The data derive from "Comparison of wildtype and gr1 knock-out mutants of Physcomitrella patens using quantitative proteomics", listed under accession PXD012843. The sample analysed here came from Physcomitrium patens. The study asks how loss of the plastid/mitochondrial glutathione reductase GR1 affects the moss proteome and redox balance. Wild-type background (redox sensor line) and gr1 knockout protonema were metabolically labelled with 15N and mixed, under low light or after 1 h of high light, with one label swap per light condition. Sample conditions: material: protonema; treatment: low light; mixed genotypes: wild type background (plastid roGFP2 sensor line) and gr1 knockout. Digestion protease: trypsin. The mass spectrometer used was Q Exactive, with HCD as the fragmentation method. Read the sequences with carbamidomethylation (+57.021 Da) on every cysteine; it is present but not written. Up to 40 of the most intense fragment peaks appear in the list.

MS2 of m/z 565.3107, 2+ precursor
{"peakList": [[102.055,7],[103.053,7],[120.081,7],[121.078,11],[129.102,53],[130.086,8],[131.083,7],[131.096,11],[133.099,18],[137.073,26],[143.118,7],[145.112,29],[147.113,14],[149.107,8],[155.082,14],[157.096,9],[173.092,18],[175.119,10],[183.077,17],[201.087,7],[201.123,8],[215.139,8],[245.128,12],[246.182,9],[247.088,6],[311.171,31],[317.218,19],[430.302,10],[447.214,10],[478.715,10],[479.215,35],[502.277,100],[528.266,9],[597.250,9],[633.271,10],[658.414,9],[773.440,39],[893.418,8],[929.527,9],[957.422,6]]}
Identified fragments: [(102.055, "a1"), (129.102, "y1-H2O"), (130.086, "y1-NH3"), (147.113, "y1"), (173.092, "a2"), (183.077, "b2-H2O"), (201.087, "b2"), (246.182, "y2"), (317.218, "y3"), (430.302, "y4"), (658.414, "y6"), (773.440, "y7"), (929.527, "y9")]
Best match: EAGVDDIIAVK
Match probability: 0.99
Runners-up: none
Molecular formula: C49H84N12O18 | Precursor error: +3.7 ppm | Share of listed intensity explained: 34% | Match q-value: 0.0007 | Protein: 6-phosphogluconate dehydrogenase, decarboxylating (LOC112292009, A9SCV7) | Location: 316-326 | Taxon: Physcomitrium patens | Precursor neutral mass: 1128.607 Da | Order not shown by the fragments: E1-A2, G3-V4, D6-I7